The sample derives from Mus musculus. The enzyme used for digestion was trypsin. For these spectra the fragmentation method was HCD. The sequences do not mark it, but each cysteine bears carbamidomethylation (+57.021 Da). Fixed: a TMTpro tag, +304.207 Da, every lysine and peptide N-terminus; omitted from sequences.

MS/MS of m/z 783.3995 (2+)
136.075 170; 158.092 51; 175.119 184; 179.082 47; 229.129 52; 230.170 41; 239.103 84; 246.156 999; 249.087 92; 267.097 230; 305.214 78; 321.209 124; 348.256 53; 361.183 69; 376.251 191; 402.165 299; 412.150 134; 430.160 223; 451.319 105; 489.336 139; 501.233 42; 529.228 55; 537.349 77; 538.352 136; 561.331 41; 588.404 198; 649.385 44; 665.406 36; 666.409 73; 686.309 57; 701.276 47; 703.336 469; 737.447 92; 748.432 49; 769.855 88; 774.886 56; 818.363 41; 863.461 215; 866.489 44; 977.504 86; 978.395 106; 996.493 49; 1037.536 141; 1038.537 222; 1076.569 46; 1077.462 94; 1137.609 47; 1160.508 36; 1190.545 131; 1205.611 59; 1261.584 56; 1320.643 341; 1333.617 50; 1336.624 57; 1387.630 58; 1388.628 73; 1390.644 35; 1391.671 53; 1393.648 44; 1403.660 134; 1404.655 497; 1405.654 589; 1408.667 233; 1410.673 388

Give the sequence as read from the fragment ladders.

Neutral mass 1564.784 Da (precursor m/z 783.3995, 2+).

y fragments, read from the C-terminus, starting with one water and one proton (19.018):
y1 175.119: +156.101 = R
y2 246.156: +71.037 = A
y3 361.183: +115.027 = D
y ion 703.336: +342.153 = a gap that this step does not resolve
y ion 818.363: +115.027 = D
y ion 978.395: +160.032 = C(+57.02)
y ion 1077.462: +99.067 = V
y ion 1190.545: +113.083 = L/I
Last y ion to MH+: 375.25 = A with the terminal +304.21

b series, read from the N-terminus, beginning at a proton (1.007):
b1 376.251: +375.244 = A with the terminal +304.21
b2 489.336: +113.085 = L/I
b3 588.404: +99.068 = V
b4 748.432: +160.028 = C(+57.02)
b5 863.461: +115.029 = D
b6 977.504: +114.043 = N
b7 1076.569: +99.065 = V
b8 1205.611: +129.042 = E
b9 1320.643: +115.032 = D
b10 1391.671: +71.028 = A
Taking water and the last b ion from MH+ leaves 156.11 = R

The peptide that matches is ALVCDNVEDAR, with a calculated mass of 1564.784 Da. Telling L from I takes more than these masses.

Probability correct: 99%
Fragment ions: y1-NH3 (158.092) | y1 (175.119) | y2-NH3 (229.129) | y2 (246.156) | intact tag (305.214) | a1 (348.256) | y3 (361.183) | b1 (376.251) | b2 (489.336) | b3 (588.404) | y6-NH3 (686.309) | y6 (703.336) | b4 (748.432) | precursor-NH3++ (774.886) | y7 (818.363) | b5 (863.461) | b6 (977.504) | y8 (978.395) | b7 (1076.569) | y9 (1077.462) | y10 (1190.545) | b8 (1205.611) | b9 (1320.643) | b10 (1391.671)